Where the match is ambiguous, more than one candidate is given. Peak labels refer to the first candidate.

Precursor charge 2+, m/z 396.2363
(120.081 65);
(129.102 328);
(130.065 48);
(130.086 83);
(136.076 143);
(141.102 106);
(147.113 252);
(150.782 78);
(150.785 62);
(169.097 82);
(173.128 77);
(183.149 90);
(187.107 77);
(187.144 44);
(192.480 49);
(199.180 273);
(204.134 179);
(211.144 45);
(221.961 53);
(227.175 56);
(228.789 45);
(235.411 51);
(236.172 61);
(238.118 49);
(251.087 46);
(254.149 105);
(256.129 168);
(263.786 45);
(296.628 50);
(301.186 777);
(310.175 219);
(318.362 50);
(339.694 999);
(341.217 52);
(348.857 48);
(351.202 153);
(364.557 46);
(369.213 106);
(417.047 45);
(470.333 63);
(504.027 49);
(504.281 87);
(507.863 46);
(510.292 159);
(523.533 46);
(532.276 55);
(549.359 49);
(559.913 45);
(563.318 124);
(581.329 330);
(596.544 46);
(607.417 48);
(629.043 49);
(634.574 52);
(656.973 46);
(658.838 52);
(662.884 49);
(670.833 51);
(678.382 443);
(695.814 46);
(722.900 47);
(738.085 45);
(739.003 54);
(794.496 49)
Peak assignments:
129.102: y1-H2O
130.086: y1-NH3
136.076: immonium Y
141.102: internal-PA-CO
147.113: y1
169.097: internal-PA
183.149: a2
211.144: b2
238.118: internal-PAS-H2O
256.129: internal-PAS
310.175: y2
339.694: y6 2+
341.217: a4
351.202: b4-H2O
369.213: b4
510.292: y4
532.276: internal-PASLY
563.318: y5-H2O
581.329: y5
678.382: y6
Assignment: LPASLYK
Match confidence: confident, 99%
Modifications: none | Formula: C38H62N8O10 | Calculated monoisotopic mass: 790.4589 Da | Precursor mass error: -1.1 ppm | Explained intensity: 54% | Bonds covered: 6 of 6 | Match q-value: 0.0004 | Protein match: Uncharacterized protein (CHLRE_06g283800v5, A0A2K3DPU1) | Neutral mass: 790.458 Da | Order not fixed by the main ion series: none

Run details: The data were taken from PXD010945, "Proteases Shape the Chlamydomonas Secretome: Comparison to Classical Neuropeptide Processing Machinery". The sample derives from Chlamydomonas reinhardtii. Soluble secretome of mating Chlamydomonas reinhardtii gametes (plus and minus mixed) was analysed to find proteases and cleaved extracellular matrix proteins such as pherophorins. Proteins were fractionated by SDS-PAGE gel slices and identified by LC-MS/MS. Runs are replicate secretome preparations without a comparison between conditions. Proteins were subjected to digestion with trypsin. Spectrometer: Orbitrap Fusion.